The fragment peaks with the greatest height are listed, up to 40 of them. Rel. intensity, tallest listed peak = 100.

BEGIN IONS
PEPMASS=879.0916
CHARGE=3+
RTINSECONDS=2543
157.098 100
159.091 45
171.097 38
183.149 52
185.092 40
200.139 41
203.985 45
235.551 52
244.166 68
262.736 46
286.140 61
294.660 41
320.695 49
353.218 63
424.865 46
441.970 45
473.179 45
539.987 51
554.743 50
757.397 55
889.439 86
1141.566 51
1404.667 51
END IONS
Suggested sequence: GVEMVDVQPIYFDYDKYDITPK
Confidence in the match: weak, 60%
Lower-ranked matches: none in contention
Precursor neutral mass: 2634.253 Da
Fragment matches:
b2	157.098
y2	244.166
b3	286.140
y14++	889.439
y11	1404.667

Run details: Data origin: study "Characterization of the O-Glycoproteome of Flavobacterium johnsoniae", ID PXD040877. The specimen is from Flavobacterium johnsoniae UW101. The sample: strain: UW101; extract: SDS-PAGE gel bands, trypsin digest. Enzyme used for proteolysis: trypsin. Instrument of acquisition: Orbitrap Fusion Lumos.